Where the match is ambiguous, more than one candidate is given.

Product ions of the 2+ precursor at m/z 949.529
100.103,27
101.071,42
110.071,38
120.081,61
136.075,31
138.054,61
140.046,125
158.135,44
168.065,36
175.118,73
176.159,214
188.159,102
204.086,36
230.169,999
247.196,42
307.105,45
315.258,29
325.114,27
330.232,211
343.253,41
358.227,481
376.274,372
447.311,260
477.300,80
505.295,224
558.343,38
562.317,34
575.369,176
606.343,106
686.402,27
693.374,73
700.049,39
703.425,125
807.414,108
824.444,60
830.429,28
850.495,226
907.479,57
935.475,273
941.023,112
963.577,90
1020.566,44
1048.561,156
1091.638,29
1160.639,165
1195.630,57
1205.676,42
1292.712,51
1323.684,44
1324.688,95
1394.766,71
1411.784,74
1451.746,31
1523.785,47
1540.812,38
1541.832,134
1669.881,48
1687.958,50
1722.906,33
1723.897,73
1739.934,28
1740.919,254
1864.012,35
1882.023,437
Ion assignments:
101.07 imm(Q)
120.08 imm(F)
230.17 intact tag
330.23 a1+
358.23 b1+
376.27 y1+
447.31 y2+
477.30 a2+
505.30 b2+
558.34 y3-NH3+
575.37 y3+
606.34 b3+
686.40 y4-NH3+
693.37 b4+
703.43 y4+
807.41 b5+
850.50 y5+
907.48 a6+
935.48 b6+
963.58 y6+
1020.57 a7+
1048.56 b7+
1091.64 y7+
1195.63 b8+
1205.68 y8+
1292.71 y9+
1323.68 b9+
1451.75 b10+
1540.81 y11+
Suggested sequence: [TMT6plex]-QFTSNQIFQQAK[TMT6plex]
Conf.: 99%
Mods: a TMT 6/10/11-plex tag on the N-terminus and a TMT 6/10/11-plex tag on K12
Formula: C80[13C]8H138N20[15N]2O24
Calculated mass: 1897.0463 Da
Intensity explained: 62%
Bond coverage: 11 of 11
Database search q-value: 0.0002
Protein match: CS domain-containing protein (NEMVEDRAFT_v1g245344, A7SHP9)
Position in protein: 324-335

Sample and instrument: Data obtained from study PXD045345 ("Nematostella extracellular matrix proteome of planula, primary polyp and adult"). Species of origin: Nematostella vectensis. The protease here was trypsin. The instrument used was Q Exactive.